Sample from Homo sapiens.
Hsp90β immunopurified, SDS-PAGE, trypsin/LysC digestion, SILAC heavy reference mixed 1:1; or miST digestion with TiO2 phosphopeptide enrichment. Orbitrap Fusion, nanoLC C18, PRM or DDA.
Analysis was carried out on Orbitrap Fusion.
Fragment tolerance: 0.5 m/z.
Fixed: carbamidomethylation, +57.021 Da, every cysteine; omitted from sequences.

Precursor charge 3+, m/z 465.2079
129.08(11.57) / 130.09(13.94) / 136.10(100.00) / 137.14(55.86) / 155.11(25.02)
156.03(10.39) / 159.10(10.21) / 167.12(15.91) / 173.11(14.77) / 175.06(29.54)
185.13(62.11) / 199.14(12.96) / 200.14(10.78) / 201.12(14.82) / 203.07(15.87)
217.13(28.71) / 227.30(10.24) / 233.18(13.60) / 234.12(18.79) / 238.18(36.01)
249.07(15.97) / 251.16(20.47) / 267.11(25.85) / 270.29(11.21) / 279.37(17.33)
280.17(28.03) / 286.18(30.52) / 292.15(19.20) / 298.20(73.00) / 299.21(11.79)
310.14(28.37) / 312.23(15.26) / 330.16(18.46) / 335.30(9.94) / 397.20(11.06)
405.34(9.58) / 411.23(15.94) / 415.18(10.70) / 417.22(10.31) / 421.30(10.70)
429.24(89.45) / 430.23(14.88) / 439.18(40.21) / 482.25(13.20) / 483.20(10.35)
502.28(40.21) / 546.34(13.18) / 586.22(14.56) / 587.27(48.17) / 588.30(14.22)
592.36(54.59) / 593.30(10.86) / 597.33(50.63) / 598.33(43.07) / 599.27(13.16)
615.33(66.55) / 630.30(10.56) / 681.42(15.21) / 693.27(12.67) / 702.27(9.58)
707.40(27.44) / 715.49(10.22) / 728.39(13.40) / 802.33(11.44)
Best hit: GDHEFTDYMIR(+10) - 0.99
Modifications: a heavy SILAC label on R11
Molecular formula: C54[13C]6H86N12[15N]4O20S
Intensity explained: 40%
Backbone bonds with an ion: 9 of 10
Protein match: Cap-specific mRNA (nucleoside-2'-O-)-methyltransferase 1 (CMTR1, Q8N1G2)
Location: 488-498
Precursor neutral mass: 1392.602 Da
Order not fixed by the main ion series: G1-D2
Assigned peaks:
136.10 → immonium Y
429.24 → y3
298.20 → y2
185.13 → y1
592.36 → y4
439.18 → b4
310.14 → b3
707.40 → y5
155.11 → b2-H2O
292.15 → b3-H2O
411.23 → y3-H2O or a4
167.12 → y1-H2O
430.23 → y3 iso1
173.11 → b2
586.22 → b5
802.33 → b7
593.30 → y4 iso1